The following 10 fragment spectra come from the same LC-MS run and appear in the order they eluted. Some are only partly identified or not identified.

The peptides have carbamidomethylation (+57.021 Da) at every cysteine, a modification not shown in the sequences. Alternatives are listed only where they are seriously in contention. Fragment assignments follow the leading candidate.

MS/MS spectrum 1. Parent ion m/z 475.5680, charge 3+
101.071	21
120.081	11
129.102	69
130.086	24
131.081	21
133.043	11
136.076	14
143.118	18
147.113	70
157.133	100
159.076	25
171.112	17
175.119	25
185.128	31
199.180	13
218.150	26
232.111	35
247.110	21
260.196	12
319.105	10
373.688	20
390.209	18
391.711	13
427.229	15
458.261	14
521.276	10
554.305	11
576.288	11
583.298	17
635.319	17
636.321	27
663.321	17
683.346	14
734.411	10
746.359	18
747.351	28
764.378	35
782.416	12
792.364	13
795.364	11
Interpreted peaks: 133.043 a1, 175.119 y1, 232.111 a2, 583.298 y10(2+), 734.411 y6
ID: CVSCAIHSHVVR (possible, 50%)
Measured neutral mass: 1423.682 Da

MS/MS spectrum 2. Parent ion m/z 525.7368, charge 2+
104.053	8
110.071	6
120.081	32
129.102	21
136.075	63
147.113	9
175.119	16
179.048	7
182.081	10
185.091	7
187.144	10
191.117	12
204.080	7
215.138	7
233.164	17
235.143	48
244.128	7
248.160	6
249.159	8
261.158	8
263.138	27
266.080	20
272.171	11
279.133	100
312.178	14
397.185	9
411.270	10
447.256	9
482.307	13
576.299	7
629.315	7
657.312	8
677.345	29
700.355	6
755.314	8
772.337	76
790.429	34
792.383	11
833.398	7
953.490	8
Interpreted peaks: 104.053 M immonium, 136.075 Y immonium, 182.081 y1, 279.133 y2, 629.315 a6, 657.312 b6, 755.314 b7-17, 772.337 b7
ID: RPASNMDPY (possible, 55%)
Measured neutral mass: 1049.459 Da

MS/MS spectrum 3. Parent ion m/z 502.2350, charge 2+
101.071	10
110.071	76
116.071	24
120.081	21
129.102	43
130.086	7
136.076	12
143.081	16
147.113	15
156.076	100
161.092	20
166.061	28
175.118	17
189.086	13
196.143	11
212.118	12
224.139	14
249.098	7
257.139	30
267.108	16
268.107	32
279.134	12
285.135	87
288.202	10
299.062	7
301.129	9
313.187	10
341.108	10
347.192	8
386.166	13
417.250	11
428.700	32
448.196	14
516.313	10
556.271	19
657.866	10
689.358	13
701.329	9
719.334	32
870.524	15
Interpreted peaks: 110.071 H immonium, 120.081 F immonium, 136.076 Y immonium, 156.076 y1, 257.139 a2, 267.108 y2-18, 285.135 b2, 301.129 int HY, 386.166 y3, 428.700 y7(2+), 448.196 b3, 556.271 y5, 719.334 y6
ID: FHYGLTEH (confident, 99%)
Elemental formula: C47H62N12O13 | Protein's organism: Arabidopsis thaliana | Measured neutral mass: 1002.455 Da | Stretches of unproven order: G4-L5, T6-E7

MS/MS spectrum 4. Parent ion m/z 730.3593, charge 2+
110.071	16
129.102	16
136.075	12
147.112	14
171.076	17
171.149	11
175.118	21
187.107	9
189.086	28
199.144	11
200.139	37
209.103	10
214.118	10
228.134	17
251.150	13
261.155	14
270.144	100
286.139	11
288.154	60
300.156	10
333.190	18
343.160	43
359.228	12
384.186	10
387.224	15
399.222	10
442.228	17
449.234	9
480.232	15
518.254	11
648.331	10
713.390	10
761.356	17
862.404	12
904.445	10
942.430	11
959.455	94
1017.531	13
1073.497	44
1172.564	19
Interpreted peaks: 129.102 y1-18, 147.112 y1, 171.076 b2-18, 171.149 int VV-28, 187.107 int SV, 189.086 b2, 199.144 int VV, 214.118 int VN, 261.155 y2, 270.144 b3-18, 288.154 b3, 359.228 a4, 387.224 b4, 480.232 y8(2+), 518.254 y4, 761.356 y6, 862.404 y7, 942.430 y8-17, 959.455 y8, 1073.497 y9, 1172.564 y10
ID: TSVVNPTGWQENK (confident, 99%)
Elemental formula: C63H98N18O22 | Measured neutral mass: 1458.704 Da | Stretches of unproven order: T1-S2, G8-W9, Q10-E11

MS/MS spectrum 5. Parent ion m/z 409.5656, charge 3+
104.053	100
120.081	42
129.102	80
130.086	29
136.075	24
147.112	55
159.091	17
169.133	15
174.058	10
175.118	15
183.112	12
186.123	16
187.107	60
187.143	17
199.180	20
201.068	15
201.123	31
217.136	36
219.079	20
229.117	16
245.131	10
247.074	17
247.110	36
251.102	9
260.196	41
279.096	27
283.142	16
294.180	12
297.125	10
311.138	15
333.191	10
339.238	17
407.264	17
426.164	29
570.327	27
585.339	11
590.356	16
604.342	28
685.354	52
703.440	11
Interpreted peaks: 104.053 M immonium, 201.123 a2, 229.117 b2, 247.110 y2, 585.339 y5
ID: LDLDGKPIKPM (possible, 55%) / YFLENSLVLK via the M+1 peak (unlikely, 10%)
Measured neutral mass: 1225.675 Da

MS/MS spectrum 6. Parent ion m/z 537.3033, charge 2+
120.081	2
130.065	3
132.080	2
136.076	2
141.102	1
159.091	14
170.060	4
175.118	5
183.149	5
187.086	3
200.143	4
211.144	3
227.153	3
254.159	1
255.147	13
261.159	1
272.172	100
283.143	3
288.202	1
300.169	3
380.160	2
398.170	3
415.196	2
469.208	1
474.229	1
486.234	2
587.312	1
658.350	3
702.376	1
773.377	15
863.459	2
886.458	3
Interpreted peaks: none made
ID: none found
Measured neutral mass: 1072.592 Da

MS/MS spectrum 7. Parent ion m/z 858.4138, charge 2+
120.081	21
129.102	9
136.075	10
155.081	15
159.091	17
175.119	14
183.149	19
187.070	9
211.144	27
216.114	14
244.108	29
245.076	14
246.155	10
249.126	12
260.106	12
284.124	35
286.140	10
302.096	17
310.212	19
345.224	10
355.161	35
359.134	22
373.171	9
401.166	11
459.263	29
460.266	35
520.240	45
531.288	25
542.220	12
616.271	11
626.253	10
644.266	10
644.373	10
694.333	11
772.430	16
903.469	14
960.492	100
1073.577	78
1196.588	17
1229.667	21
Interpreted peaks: 120.081 F immonium, 260.106 b2, 520.240 y5, 694.333 b6, 1196.588 b10
ID: VCPSHILNFQPGEAF (possible, 55%)
Measured neutral mass: 1714.813 Da

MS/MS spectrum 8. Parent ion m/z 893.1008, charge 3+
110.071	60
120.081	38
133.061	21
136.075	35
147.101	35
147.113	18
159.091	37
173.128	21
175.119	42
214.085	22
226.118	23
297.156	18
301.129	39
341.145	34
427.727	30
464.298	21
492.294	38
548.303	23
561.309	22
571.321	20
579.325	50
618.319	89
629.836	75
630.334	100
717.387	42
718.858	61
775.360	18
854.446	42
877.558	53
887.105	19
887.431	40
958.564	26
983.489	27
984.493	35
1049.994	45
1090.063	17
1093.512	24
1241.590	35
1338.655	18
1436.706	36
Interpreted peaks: 110.071 H immonium, 120.081 F immonium, 159.091 W immonium, 175.119 y1, 226.118 int PQ, 341.145 int PQD, 427.727 y8(2+), 464.298 a5, 492.294 b5, 579.325 b6, 618.319 y6, 717.387 y7, 718.858 y13(2+), 854.446 y8, 887.105 precursor-18(3+), 887.431 precursor-17(3+), 983.489 y9, 1049.994 y18(2+), 1093.512 y19(2+), 1241.590 b11, 1338.655 b12, 1436.706 y13
ID: IGIAHSPAW[Dioxidation]FEPQDLEHVGGSIER (unlikely, 35%)
Measured neutral mass: 2676.281 Da

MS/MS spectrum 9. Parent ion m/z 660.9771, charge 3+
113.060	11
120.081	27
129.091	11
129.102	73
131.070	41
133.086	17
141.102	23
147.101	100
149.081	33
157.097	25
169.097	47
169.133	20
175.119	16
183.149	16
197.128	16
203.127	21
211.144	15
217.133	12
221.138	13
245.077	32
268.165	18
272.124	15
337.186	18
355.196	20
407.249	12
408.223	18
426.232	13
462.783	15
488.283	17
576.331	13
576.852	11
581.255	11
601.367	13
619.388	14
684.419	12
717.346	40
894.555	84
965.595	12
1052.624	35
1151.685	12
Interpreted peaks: 120.081 F immonium, 129.102 a2, 157.097 b2, 272.124 b3, 581.255 y4, 717.346 y11(2+)
ID: GVDEFPFCVHLVSW[Dioxidation]EK (unlikely, 25%)
Measured neutral mass: 1979.909 Da

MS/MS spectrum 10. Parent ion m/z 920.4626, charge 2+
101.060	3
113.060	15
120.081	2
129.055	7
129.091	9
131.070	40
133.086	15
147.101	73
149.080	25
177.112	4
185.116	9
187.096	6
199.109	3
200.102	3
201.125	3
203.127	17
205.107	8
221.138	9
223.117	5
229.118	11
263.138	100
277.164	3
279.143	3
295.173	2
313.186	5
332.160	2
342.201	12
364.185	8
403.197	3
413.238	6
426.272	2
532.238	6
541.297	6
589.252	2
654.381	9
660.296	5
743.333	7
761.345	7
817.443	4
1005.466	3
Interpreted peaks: 120.081 F immonium, 201.125 a2, 229.118 b2, 263.138 y2, 313.186 int LAQ, 332.160 int PSF, 342.201 b3, 364.185 y3, 403.197 int PSFA, 413.238 b4, 426.272 int LLAQ, 532.238 int PSFAE, 541.297 b5, 654.381 b6, 817.443 b7, 1005.466 y10-18
ID: DLLAQLYPSFAEGATPF (confident, 99%)
Elemental formula: C87H126N18O26 | Measured neutral mass: 1838.911 Da | Stretches of unproven order: D1-L2, P8-A14, P16-F17

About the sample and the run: Derived from Arabidopsis thaliana. Sample details: material: anthers; time: flower stage 12-15; genotype: QQS overexpression (35S:QQS-GFP); extract: anti-GFP immunoprecipitation. Digest: trypsin. Instrument: LTQ (fragmentation by HCD).